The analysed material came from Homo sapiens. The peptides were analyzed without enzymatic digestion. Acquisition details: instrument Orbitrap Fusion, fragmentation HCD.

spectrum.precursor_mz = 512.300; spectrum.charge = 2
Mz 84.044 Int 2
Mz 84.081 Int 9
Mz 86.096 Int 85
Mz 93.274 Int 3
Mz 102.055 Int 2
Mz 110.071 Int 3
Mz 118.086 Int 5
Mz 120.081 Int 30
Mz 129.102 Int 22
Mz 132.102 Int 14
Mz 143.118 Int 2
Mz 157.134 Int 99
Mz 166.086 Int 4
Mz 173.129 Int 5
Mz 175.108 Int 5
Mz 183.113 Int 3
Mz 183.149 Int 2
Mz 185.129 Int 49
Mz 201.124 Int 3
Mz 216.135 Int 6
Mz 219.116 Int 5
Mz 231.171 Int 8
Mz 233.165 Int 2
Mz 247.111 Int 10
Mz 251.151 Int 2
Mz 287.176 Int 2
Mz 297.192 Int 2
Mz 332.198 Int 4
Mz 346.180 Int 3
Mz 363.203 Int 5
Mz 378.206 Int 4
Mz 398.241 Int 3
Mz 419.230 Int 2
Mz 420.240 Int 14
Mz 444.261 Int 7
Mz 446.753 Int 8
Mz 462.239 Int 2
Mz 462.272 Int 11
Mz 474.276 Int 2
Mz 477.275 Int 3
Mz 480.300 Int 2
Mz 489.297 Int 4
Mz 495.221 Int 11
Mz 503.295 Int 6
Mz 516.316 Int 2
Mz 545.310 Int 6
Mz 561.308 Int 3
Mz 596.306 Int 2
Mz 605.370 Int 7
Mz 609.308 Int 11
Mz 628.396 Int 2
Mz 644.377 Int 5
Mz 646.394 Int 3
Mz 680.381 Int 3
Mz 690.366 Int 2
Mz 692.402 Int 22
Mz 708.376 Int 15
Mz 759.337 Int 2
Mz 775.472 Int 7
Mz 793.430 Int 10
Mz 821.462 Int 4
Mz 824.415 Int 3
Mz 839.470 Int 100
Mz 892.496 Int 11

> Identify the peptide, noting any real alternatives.
  AIFSKVM[+15.9949]VI, high

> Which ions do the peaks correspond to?
132.102 [y1], 231.171 [y2], 378.206 [y3], 477.275 [y4], 605.370 [y5], 692.402 [y6], 839.470 [y7], 420.240 [y7^2+], 185.129 [b2], 332.198 [b3], 419.230 [b4], 646.394 [b6], 793.430 [b7], 892.496 [b8], 446.753 [b8^2+], 775.472 [y7-CH4SO], 821.462 [y7-H2O], 157.134 [a2], 480.300 [parent-CH4SO^2+], 503.295 [parent-H2O^2+], 216.135 [int(SK)], 219.116 [int(VM[+15.9949]-CO)], 247.111 [int(VM[+15.9949])], 346.180 [int(VM[+15.9949]V)], 363.203 [int(FSK)], 462.239 [int(SKVM[+15.9949])], 462.272 [int(FSKV)], 474.276 [int(KVM[+15.9949]V)], 84.081 [imm K-NH3], 86.096 [imm L/I], 120.081 [imm F]

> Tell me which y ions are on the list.
y1, y2, y3, y4, y5, y6 and y7.

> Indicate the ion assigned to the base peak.
m/z 839.470: y7, the last 7 residues (FSKVMVI), charge 1+.

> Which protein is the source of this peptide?
Sister chromatid cohesion protein PDS5 homolog B (PDS5B, Q9NTI5), residues 524 to 532.

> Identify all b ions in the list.
b2, b3, b4, b6, b7 and b8.